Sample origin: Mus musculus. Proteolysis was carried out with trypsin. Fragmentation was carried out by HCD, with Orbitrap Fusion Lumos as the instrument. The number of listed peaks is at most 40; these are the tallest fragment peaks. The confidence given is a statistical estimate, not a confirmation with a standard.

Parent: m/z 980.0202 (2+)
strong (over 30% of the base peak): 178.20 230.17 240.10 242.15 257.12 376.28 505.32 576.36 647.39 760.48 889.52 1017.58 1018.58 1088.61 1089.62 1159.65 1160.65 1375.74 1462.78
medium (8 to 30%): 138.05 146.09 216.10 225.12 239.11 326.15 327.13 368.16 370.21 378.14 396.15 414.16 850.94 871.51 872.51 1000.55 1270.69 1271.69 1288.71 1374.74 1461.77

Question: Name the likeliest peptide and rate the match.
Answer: LQQQSSQAAQELAAEK(tmt)
P(correct): 99%

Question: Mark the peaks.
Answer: 216.10 is internal QS, 225.12 is b2-NH3, 230.17 is tag ion, 242.15 is b2, 257.12 is internal QQ, 370.21 is b3, 376.28 is y1, 505.32 is y2, 576.36 is y3, 647.39 is y4, 760.48 is y5, 850.94 is y14-NH3++, 871.51 is y6-H2O, 872.51 is y6-H2O isotope, 889.52 is y6, 1000.55 is y7-NH3, 1017.58 is y7, 1018.58 is y7 isotope, 1088.61 is y8, 1089.62 is y8 isotope, 1159.65 is y9, 1270.69 is y10-NH3, 1271.69 is y10-NH3 isotope, 1374.74 is y11, 1461.77 is y12

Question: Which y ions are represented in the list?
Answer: y1, y2, y3, y4, y5, y6, y7, y8, y9, y11 and y12.

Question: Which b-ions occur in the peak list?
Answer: b2 and b3.

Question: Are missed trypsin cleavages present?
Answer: No missed cleavages.